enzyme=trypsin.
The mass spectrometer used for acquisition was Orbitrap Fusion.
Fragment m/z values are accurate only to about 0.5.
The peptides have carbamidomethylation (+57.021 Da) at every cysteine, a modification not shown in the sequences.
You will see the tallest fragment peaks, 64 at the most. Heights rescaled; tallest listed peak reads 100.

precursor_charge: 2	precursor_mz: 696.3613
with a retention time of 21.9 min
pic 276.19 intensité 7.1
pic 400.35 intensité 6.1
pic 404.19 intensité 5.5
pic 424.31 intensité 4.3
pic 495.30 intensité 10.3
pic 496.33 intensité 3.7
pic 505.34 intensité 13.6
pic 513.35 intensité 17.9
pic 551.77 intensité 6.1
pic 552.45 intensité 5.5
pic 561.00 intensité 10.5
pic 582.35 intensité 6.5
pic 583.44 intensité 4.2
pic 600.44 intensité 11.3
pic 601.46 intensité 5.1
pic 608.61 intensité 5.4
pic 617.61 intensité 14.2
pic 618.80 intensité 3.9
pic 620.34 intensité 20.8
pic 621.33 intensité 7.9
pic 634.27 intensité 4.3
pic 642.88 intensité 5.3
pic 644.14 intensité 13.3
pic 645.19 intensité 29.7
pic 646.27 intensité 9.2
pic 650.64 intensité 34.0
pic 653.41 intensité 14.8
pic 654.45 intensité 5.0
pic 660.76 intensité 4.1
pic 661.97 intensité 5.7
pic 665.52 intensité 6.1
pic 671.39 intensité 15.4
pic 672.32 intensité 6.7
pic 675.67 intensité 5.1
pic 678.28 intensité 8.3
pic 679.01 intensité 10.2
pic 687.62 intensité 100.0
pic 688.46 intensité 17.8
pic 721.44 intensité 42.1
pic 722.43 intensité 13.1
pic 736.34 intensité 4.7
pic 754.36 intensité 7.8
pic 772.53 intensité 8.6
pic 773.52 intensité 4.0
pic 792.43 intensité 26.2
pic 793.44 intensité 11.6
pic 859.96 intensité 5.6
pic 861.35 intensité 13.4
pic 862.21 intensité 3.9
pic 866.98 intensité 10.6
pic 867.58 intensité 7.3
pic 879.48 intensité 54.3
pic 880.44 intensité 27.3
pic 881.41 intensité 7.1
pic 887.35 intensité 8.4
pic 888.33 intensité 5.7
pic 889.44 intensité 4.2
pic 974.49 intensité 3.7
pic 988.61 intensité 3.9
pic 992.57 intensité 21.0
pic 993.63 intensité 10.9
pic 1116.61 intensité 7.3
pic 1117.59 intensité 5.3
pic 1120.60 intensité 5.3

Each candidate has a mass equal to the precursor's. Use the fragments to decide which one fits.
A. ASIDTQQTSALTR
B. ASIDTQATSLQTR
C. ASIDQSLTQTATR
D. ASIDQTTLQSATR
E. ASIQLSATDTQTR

ASIQLSATDTQTR, labeled E. Tally of matched b and y ions: 6 for A, 9 for B, 6 for C, 7 for D and 21 for E.

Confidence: 0.99
Annotated peaks: y2 at 276.19 | b4 at 400.35 | y3 at 404.19 | b5-H2O at 495.30 | y4 at 505.34 | b5 at 513.35 | y10^2 at 561.00 | b6-H2O at 582.35 | b6 at 600.44 | b6+i at 601.46 | y11^2 at 617.61 | y5 at 620.34 | y5+i at 621.33 | b7-H2O at 653.41 | b7 at 671.39 | b7+i at 672.32 | precursor-H2O^2 at 687.62 | y6 at 721.44 | y6+i at 722.43 | b8 at 772.53 | b8+i at 773.52 | y7 at 792.43 | y7+i at 793.44 | y8 at 879.48 | y8+i at 880.44 | y9-H2O at 974.49 | b10 at 988.61 | y9 at 992.57 | y9+i at 993.63 | b11 at 1116.61 | b11+i at 1117.59 | y10 at 1120.60